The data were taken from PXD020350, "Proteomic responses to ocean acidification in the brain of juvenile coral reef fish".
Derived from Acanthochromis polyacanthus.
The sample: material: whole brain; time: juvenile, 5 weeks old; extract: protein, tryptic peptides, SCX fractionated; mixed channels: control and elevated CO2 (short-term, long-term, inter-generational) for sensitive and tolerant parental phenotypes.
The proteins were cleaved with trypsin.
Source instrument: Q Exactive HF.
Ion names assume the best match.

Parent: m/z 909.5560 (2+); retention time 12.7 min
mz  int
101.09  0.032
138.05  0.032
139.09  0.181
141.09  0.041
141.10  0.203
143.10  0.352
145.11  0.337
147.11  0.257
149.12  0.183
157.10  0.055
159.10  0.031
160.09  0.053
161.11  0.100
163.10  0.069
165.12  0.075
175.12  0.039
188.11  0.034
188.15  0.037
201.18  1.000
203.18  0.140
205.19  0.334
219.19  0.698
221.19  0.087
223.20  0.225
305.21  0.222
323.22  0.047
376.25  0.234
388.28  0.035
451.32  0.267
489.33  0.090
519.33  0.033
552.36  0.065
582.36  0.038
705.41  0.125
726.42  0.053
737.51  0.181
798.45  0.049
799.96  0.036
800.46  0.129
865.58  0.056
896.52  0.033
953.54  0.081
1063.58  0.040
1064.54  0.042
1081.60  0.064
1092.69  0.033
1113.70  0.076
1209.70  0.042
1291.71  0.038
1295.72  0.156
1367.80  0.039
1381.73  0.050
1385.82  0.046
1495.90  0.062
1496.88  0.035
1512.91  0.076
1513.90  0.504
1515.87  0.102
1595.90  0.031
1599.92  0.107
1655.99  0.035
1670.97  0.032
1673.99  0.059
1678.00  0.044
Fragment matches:
y1 +K[+304.2054]: 451.32
y2 +M: 582.36
y4 +GS: 726.42
y6 +GL: 896.52
y7 +G: 953.54
y8 +Q: 1081.60
b1 +[+304.2054]-K[+304.2054]: 737.51
b2 +Q: 865.58
b5 +GGL: 1092.69
b8 +GSM: 1367.80
y8-H2O: 1063.58
Peptide candidates:
#1 [+304.2054]-K[+304.2054]QGGLGSMK[+304.2054] [90%]
Modifications: an iTRAQ 8-plex tag on the N-terminus, an iTRAQ 8-plex tag on K1 and an iTRAQ 8-plex tag on K9; Elemental formula: C58[13C]21H140N21[15N]3O21S; Calculated monoisotopic mass: 1817.0961 Da; Precursor error: +0.7 ppm; Share of listed intensity explained: 11%; Bond coverage: 6 of 8; Observed mass: 1817.097 Da